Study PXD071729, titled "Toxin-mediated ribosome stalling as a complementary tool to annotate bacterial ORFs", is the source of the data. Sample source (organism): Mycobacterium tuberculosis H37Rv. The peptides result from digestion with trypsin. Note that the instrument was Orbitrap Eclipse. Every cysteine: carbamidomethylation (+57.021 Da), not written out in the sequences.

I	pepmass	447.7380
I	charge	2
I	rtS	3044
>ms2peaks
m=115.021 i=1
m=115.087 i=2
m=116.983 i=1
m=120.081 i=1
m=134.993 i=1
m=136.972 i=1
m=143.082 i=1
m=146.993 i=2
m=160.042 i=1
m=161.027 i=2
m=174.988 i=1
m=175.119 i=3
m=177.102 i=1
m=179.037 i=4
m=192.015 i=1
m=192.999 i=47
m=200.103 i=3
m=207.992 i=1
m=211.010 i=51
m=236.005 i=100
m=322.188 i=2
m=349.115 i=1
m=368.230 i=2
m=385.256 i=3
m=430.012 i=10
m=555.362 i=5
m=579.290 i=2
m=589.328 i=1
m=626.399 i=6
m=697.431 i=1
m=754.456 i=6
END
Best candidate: GFTTVVDR - 90%
Elemental formula: C39H63N11O13
Monoisotopic mass: 893.4607 Da
Bond coverage: 2 of 7
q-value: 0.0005
From protein: HTH-type transcriptional regulator Rv2324 (Rv2324, P71888)
Precursor neutral mass: 893.461 Da
Marked peaks: 175.119 (y_1), 589.328 (y_5), 177.102 (a_2), 120.081 (imm. F)